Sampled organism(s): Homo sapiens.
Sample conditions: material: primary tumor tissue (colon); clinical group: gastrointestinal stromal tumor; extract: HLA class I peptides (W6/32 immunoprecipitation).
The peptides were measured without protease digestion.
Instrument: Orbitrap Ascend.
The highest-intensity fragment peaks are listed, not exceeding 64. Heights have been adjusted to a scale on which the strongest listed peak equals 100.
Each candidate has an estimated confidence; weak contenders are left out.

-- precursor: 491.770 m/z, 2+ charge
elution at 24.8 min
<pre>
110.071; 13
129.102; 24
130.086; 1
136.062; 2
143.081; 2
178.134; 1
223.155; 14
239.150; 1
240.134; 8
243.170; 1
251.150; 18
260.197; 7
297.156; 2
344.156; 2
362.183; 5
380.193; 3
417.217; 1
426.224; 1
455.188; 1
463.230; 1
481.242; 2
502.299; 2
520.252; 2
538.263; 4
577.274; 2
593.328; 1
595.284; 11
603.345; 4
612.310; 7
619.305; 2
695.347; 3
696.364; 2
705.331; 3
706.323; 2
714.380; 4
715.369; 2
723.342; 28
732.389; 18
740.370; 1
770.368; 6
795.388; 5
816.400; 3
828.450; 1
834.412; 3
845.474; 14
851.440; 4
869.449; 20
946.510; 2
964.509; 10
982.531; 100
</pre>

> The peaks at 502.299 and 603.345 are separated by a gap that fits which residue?
The two peaks differ by 101.046; this matches threonine (T), residue mass 101.048.

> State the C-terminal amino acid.
Leucine or isoleucine, i.e. L/I.

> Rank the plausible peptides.
- HLETGGQKI (prob. 0.99)

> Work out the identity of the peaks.
110.071 is imm(H), 223.155 is a2, 243.170 is y2-NH3, 251.150 is b2, 260.197 is y2, 344.156 is internal TGGQ, 362.183 is b3-H2O, 380.193 is b3, 417.217 is b8-H2O^2, 426.224 is b8^2, 463.230 is b4-H2O, 481.242 is b4, 502.299 is y5, 520.252 is b5-H2O, 538.263 is b5, 577.274 is b6-H2O, 595.284 is b6, 603.345 is y6, 695.347 is a7, 705.331 is b7-H2O, 714.380 is y7-H2O, 715.369 is y7-NH3, 723.342 is b7, 732.389 is y7, 828.450 is y8-NH3, 834.412 is b8-NH3, 845.474 is y8, 851.440 is b8, 982.531 is p

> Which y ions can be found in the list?
y2, y5, y6, y7 and y8.

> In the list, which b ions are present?
b2, b3, b4, b5, b6, b7 and b8.

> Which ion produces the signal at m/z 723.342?
At m/z 723.342: b7, corresponding to the first 7 residues (HLETGGQ), charge 1+.